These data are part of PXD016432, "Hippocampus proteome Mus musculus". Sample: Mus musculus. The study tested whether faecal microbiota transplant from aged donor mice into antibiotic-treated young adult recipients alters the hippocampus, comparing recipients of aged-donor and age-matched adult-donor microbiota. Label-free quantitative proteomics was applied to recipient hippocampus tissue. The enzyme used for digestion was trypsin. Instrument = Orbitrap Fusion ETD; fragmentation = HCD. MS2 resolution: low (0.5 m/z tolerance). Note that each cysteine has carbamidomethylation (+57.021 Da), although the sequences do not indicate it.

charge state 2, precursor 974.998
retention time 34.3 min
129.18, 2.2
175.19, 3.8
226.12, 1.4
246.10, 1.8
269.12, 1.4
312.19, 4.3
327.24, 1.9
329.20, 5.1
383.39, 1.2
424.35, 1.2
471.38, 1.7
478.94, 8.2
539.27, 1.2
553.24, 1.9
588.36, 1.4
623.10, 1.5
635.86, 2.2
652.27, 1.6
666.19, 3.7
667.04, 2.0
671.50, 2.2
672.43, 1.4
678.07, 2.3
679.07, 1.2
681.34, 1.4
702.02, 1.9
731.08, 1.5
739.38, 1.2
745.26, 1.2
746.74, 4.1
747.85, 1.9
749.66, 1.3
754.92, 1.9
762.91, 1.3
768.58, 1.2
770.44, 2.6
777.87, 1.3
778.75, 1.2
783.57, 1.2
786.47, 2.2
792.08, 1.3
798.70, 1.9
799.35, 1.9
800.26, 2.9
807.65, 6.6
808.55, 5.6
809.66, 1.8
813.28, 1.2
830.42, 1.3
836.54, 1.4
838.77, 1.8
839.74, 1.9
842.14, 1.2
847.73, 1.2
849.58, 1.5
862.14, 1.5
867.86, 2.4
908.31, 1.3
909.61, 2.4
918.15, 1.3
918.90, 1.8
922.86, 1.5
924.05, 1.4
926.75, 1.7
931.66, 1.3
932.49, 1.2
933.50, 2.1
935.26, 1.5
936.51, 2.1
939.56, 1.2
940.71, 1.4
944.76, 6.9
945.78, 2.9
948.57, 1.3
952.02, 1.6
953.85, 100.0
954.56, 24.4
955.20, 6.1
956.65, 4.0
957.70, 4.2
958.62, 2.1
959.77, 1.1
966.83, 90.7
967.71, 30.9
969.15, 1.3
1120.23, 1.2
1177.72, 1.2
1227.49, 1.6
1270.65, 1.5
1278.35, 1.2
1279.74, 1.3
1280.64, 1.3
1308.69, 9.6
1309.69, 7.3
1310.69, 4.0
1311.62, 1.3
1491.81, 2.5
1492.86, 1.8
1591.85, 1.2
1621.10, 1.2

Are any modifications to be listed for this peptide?
Yes, this peptide has carbamylation on the N-terminus.

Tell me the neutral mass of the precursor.
First m/z − 1.00728, then × 2: 1947.981 Da.

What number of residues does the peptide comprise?
It has 20 residues.

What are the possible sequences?
(+43.01)-ATGPAPGPSVDRETVAAPGR
Assignment confidence: probable, 85%
Next best: another sequence or form (outside chance, 15%)

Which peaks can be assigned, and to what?
  175.19 y1
  329.20 y3
  671.50 y7
  800.26 y8
  956.65 y9
  678.07 y13++
  312.19 y3-NH3
  1491.81 y15-NH3
  966.83 parent-NH3++
  1492.86 y15-NH3 isotope

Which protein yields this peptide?
Microtubule-associated protein 6 (Map6, Q7TSJ2), residues 78 to 97.

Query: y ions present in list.
y1, y3, y7, y8, y9 and y13.

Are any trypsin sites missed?
1, C-terminal to R12.